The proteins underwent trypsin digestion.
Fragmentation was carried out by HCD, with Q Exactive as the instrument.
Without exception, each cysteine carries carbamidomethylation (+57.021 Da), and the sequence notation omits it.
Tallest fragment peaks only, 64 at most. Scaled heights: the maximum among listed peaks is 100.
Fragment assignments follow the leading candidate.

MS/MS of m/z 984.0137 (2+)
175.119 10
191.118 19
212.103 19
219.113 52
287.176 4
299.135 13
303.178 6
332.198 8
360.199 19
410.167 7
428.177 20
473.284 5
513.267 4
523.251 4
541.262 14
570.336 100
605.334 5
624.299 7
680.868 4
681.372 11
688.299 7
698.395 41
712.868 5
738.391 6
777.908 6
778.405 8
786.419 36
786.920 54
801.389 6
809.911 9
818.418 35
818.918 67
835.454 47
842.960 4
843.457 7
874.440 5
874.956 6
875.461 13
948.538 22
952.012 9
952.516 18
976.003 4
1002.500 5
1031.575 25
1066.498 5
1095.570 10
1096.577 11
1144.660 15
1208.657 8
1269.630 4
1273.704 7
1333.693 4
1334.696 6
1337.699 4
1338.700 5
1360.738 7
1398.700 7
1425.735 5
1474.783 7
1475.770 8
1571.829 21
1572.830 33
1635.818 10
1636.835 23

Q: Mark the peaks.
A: 175.119 [y1], 191.118 [a2], 212.103 [internal PN], 219.113 [b2], 299.135 [internal PNS], 303.178 [y3], 332.198 [b3], 360.199 [y4], 428.177 [internal PNSE], 473.284 [y5], 541.262 [internal PNSEI], 570.336 [y6], 680.868 [y13-CH4SO^2+], 681.372 [y7-NH3], 688.299 [internal PNSEIM(+15.99)], 698.395 [y7], 712.868 [y13^2+], 786.419 [y15-CH4SO^2+], 786.920 [y15-CH4SO^2+ M+1], 809.911 [y15-NH3^2+], 818.418 [y15^2+], 818.918 [y15^2+ M+1], 835.454 [y8], 842.960 [y16-CH4SO^2+], 843.457 [y16-CH4SO^2+ M+1], 874.956 [y16^2+], 948.538 [y9], 952.012 [prec-CH4SO^2+], 952.516 [prec-CH4SO^2+ M+1], 1031.575 [y10-CH4SO], 1095.570 [y10], 1096.577 [y10 M+1], 1144.660 [y11-CH4SO], 1208.657 [y11], 1269.630 [b11], 1273.704 [y12-CH4SO], 1333.693 [b12-CH4SO], 1334.696 [b12-CH4SO M+1], 1337.699 [y12], 1338.700 [y12 M+1], 1360.738 [y13-CH4SO], 1474.783 [y14-CH4SO], 1571.829 [y15-CH4SO], 1572.830 [y15-CH4SO M+1], 1635.818 [y15]

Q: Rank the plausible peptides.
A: FALPNSEIM(+15.99)IHQPLGGAR, confident, 99%

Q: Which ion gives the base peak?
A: The peak at m/z 570.336 is assigned to y6, which represents the last 6 residues (PLGGAR), charge 1+.

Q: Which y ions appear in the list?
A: y1, y3, y4, y5, y6, y7, y8, y9, y10, y11, y12, y13, y15 and y16.